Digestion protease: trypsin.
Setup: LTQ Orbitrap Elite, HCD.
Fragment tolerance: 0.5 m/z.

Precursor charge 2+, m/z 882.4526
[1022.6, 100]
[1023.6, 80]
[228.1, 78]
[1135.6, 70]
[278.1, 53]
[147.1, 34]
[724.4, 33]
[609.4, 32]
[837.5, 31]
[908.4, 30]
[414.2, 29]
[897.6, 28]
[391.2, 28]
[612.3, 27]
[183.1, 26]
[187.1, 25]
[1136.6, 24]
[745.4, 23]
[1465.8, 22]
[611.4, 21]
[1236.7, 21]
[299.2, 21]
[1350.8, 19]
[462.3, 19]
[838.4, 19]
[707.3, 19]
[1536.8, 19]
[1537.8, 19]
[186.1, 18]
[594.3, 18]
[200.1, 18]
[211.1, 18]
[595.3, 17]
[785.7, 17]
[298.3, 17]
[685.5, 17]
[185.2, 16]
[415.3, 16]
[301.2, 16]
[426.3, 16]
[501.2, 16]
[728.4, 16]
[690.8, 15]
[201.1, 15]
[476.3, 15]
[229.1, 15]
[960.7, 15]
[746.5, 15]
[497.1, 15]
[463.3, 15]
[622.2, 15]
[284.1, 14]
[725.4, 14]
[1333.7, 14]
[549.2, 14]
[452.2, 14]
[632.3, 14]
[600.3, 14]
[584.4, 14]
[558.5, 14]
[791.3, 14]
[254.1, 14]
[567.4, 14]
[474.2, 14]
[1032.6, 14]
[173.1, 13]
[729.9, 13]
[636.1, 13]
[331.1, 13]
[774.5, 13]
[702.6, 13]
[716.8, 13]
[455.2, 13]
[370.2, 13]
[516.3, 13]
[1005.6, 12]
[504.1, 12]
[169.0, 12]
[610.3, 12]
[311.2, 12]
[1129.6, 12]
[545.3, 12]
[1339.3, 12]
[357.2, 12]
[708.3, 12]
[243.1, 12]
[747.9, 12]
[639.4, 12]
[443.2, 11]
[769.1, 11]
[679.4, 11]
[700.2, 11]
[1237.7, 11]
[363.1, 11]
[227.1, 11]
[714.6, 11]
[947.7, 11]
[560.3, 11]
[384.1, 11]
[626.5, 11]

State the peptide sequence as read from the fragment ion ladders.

Converting the precursor at m/z 882.4526 (2+) to neutral mass gives 1762.891 Da.

We read the y series from the C-terminus, starting from water plus a proton (19.018):
y1 147.1: +128.1 = K/Q
y2 278.1: +131.0 = M
y3 391.2: +113.1 = L/I
y4 462.3: +71.1 = A
y5 609.4: +147.1 = F
y6 724.4: +115.0 = D
y7 837.5: +113.1 = L/I
y8 908.4: +70.9 = A
y9 1022.6: +114.2 = N
y10 1135.6: +113.0 = L/I
y11 1236.7: +101.1 = T
y12 1350.8: +114.1 = N
y13 1465.8: +115.0 = D
y14 1536.8: +71.0 = A
MH+ - last y ion: 227.1 = a gap, perhaps A + R, or K/Q + V, or L/I + N

b series read N-terminus first; origin at a proton (1.007):
b2 228.1: +227.1 = a gap, perhaps A + R, or K/Q + V, or L/I + N
b3 299.2: +71.1 = A
b4 414.2: +115.0 = D

From these steps alone: {227.1}ADNTLNALDFALM(K/Q). Any L could be I.

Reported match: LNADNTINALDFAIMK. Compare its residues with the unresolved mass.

227.1: LN, 227.127 by calculation
The whole peptide comes to 1762.892 Da, against 1762.891 measured.

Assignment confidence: almost certain
Ion assignments: 147.1 y1; 200.1 a2; 211.1 b2-17; 228.1 b2; 278.1 y2; 299.2 b3; 391.2 y3; 414.2 b4; 462.3 y4; 609.4 y5; 610.3 y5 M+1; 611.4 b6-18; 612.3 b6-17; 707.3 y6-17; 724.4 y6; 769.1 y14^2; 837.5 y7; 908.4 y8; 1022.6 y9; 1023.6 y9 M+1; 1135.6 y10; 1136.6 y10 M+1; 1236.7 y11; 1237.7 y11 M+1; 1333.7 y12-17; 1350.8 y12; 1465.8 y13; 1536.8 y14; 1537.8 y14 M+1